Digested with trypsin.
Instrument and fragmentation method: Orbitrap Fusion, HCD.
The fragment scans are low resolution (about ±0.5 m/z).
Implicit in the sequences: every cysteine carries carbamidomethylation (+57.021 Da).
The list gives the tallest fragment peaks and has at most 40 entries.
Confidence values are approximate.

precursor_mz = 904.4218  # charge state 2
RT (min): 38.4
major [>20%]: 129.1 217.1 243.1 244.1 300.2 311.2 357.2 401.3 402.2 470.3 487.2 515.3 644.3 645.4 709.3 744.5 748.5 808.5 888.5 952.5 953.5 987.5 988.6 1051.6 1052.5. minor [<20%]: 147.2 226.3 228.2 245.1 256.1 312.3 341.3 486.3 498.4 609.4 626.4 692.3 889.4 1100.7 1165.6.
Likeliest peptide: GADTGLEIVGM[+15.9949]NSTSDPK (confidence 99%)
Precursor error: -0.8 ppm
Explained intensity: 39%
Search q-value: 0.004
Precursor neutral mass: 1806.829 Da
Labelled peaks:
147.2 y1
748.5 y7
952.5 y9
1051.6 y10
129.1 b2
402.2 b5
515.3 b6
644.3 b7
341.3 y3-H2O
626.4 b7-H2O
487.2 a6
244.1 b3 or y2
953.5 y9 isotope